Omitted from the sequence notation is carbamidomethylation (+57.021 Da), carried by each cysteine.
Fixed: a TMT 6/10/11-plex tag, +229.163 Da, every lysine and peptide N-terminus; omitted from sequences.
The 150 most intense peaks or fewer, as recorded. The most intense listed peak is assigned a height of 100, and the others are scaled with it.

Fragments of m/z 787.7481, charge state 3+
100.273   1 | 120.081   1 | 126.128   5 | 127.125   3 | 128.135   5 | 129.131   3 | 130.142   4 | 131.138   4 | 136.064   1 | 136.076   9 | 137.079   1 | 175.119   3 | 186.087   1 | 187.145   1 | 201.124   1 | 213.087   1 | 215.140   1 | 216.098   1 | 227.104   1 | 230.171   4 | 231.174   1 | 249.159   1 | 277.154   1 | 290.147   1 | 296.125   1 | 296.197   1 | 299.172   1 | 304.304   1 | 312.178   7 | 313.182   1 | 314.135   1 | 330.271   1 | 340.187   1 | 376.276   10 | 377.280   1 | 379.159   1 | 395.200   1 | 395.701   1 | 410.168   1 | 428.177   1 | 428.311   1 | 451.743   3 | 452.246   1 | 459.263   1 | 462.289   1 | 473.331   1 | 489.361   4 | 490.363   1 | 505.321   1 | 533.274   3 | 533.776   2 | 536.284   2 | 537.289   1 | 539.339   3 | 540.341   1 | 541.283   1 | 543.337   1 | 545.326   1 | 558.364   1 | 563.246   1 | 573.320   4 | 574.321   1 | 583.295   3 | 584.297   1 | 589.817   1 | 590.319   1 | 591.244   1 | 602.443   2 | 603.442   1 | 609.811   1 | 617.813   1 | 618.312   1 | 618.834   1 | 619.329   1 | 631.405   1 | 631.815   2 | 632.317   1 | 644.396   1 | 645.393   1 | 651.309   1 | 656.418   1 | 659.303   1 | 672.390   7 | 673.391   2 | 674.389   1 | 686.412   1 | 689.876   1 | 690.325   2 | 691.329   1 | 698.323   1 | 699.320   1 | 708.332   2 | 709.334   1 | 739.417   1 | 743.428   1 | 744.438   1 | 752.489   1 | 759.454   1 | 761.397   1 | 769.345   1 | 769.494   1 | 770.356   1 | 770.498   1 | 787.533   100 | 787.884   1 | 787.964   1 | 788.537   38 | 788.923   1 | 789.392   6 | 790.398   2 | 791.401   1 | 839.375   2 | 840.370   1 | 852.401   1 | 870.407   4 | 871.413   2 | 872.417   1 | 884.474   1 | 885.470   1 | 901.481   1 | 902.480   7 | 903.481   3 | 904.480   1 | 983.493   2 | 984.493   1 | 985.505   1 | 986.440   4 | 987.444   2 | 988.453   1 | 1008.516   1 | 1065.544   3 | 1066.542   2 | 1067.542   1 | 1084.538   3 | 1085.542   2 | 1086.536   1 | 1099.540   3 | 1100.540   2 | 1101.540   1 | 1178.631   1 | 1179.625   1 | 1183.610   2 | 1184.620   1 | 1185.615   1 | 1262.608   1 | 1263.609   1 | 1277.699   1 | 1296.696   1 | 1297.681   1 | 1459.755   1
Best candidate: DGSSGGVIYLVTITADGVDHR
Match probability: 99%
Elemental formula: C99[13C]4H166N27[15N]O35
Mass error: +2.1 ppm
Explained intensity: 30%
Backbone bonds with an ion: 12 of 20
Source protein: Proteasome subunit beta type-9 (Psmb9, P28077)
Order not fixed by the main ion series: D1-G6, T14-A15, G17-D19
Fragment assignments: tag reporter (126.13), tag reporter (127.13), tag reporter (128.14), tag reporter (129.13), tag reporter (130.14), tag reporter (131.14), imm(Y) (136.08), imm(Y)+i (137.08), y1 (175.12), intact tag (230.17), intact tag+i (231.17), y2 (312.18), y2+i (313.18), y5 (583.30), y5+i (584.30), b6 (690.33), b6+i (691.33), y6 (698.32), y6+i (699.32), a7 (761.40), b7 (789.39), b7+i (790.40), b7+2i (791.40), y8-H2O (852.40), y8 (870.41), y8+i (871.41), y8+2i (872.42), b8-H2O (884.47), b8-H2O+i (885.47), b8 (902.48), b8+i (903.48), b8+2i (904.48), y9 (983.49), y9+i (984.49), b9 (1065.54), b9+i (1066.54), b9+2i (1067.54), y10 (1084.54), y10+i (1085.54), b10 (1178.63), b10+i (1179.63), y11 (1183.61), y11+i (1184.62), y11+2i (1185.62), b11 (1277.70), y12 (1296.70), y13 (1459.76)

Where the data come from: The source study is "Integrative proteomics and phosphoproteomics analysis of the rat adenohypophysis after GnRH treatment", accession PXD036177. This one is from Rattus norvegicus. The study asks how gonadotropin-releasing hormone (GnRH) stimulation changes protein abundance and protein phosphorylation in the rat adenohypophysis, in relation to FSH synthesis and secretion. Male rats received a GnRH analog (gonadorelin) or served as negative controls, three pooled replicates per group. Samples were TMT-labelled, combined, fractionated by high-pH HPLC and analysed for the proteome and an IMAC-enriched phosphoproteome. Recorded for this sample: material: adenohypophysis; multiplexed conditions: negative control and GnRH (gonadorelin) treated. The digest was prepared with trypsin. Instrument = Q Exactive HF; fragmentation = HCD.